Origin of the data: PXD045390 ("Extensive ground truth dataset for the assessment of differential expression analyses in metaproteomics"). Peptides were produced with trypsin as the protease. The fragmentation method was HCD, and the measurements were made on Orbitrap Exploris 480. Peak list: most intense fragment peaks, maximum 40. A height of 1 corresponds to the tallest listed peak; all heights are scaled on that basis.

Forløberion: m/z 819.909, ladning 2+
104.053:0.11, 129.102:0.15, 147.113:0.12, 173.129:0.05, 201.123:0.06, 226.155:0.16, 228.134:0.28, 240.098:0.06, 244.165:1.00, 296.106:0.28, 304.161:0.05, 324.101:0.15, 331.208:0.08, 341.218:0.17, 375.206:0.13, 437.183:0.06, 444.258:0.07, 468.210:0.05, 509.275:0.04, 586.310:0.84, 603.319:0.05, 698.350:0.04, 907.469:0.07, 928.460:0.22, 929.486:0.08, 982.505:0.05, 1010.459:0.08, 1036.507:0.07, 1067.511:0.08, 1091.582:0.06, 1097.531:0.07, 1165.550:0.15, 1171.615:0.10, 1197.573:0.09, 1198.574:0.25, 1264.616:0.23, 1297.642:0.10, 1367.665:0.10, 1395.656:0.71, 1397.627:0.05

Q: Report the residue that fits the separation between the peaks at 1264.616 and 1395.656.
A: The peaks are 131.040 apart, matching methionine (M) with residue mass 131.040.

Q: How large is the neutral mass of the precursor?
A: 1637.803 Da, calculated as (m/z − 1.00728) × 2.

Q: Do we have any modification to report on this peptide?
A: Yes. Present: cyclisation to pyroglutamate on the N-terminus.

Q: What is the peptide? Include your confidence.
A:
#1 (-17.03)-QQLDPSLRDEVMPK [0.99]

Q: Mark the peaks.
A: {"244.165": "y2", "586.310": "y10(2+)", "1395.656": "b12", "1264.616": "b11", "226.155": "y2-H2O", "1165.550": "b10", "129.102": "y1-H2O", "375.206": "y3", "147.113": "y1", "104.053": "Imm-M", "1367.665": "a12", "1171.615": "y10", "1036.507": "b9", "240.098": "b2", "201.123": "int SL", "173.129": "int SL-CO", "603.319": "y5", "468.210": "b4", "698.350": "int PSLRDE"}
Probably co-isolated: C(+57.02)YIAC(+57.02)EDTSHQAITNFVDGVR/3 at m/z 819.37, with b2 324.101, y3 331.208, b3 437.183, y8 907.469, y10 1091.582